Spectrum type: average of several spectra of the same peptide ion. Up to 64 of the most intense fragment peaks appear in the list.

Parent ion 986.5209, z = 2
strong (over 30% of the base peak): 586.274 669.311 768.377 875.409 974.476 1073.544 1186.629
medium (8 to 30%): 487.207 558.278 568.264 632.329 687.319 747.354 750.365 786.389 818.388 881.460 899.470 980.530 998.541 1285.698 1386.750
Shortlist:
  AAASADVTVLVVGADQSIER: firm
PTMs: none
Calculated mass: 1971.0273 Da
Explained intensity: 99%
Residues whose order the peaks leave open: A1-D6, Q16-R20
Interpreted peaks:
632.329 → y5
747.354 → y6
818.388 → y7
875.409 → y8
974.476 → y9
1073.544 → y10
1186.629 → y11
1285.698 → y12
1386.750 → y13
487.207 → b6
586.274 → b7
687.319 → b8
786.389 → b9
899.470 → b10
998.541 → b11
568.264 → b7-H2O
669.311 → b8-H2O
768.377 → b9-H2O
881.460 → b10-H2O
980.530 → b11-H2O
558.278 → a7

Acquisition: Sample from Zea mays. The fragments were produced by CID.